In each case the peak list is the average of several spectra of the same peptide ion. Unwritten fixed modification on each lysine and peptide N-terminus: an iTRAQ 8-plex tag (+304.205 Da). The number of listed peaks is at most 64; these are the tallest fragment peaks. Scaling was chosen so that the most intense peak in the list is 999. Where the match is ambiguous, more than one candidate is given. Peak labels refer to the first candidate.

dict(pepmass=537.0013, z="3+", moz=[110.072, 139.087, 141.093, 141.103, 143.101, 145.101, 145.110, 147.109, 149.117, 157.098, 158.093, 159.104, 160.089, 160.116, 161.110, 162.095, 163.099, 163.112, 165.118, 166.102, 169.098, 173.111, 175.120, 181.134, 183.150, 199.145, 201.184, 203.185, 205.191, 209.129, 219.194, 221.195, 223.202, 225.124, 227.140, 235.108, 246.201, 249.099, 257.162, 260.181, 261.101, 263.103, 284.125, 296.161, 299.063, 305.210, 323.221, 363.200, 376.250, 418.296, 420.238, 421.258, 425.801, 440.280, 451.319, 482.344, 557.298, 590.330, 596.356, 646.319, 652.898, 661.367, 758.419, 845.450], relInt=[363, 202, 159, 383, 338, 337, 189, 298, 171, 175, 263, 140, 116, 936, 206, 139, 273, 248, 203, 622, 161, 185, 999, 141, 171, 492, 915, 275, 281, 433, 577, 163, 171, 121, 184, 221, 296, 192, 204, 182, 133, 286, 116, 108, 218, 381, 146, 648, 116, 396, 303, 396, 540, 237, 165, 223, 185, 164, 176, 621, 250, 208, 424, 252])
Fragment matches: 175.120 y1 | 363.200 y3 | 646.319 y6 | 425.801 b2(2+) | 418.296 b1 | 305.210 intact tag | 158.093 y1-17 | 482.344 b3(2+) | 596.356 y8(2+) | 284.125 int. PAD
Likeliest peptide: IKLPADSTR (99%)
Theoretical neutral mass: 1607.9820 Da
Explained intensity: 23%
From protein: Lipoyl synthase (lipA, P60716)
Protein positions: 43-51

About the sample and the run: The sample comes from Escherichia coli. Dissociation method: HCD.